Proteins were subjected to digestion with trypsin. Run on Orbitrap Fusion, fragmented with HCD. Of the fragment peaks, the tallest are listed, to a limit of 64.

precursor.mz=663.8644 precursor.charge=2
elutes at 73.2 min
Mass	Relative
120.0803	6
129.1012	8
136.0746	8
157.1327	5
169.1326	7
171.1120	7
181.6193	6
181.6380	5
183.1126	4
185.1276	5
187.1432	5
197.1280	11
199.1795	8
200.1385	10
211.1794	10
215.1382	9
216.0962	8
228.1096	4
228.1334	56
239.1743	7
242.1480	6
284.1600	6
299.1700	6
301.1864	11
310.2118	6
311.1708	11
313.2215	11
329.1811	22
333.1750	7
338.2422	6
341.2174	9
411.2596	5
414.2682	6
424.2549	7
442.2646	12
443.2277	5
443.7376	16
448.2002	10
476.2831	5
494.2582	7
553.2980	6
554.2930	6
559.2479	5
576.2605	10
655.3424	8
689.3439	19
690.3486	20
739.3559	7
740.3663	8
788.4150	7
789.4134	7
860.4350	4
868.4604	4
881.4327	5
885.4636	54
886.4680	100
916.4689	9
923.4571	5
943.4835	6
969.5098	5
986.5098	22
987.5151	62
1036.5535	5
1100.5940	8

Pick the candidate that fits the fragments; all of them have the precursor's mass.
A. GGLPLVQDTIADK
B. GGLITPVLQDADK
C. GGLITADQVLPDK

B: GGLITPVLQDADK.

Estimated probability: 99%
Fragment assignments: 129.1012: y1-H2O, 200.1385: a3, 228.1334: b3, 310.2118: int(PVL), 313.2215: a4, 333.1750: y3, 341.2174: b4, 411.2596: int(ITPV), 414.2682: a5, 424.2549: b5-H2O, 442.2646: b5, 448.2002: y4, 553.2980: int(PVLQD), 576.2605: y5, 689.3439: y6, 788.4150: y7, 885.4636: y8, 986.5098: y9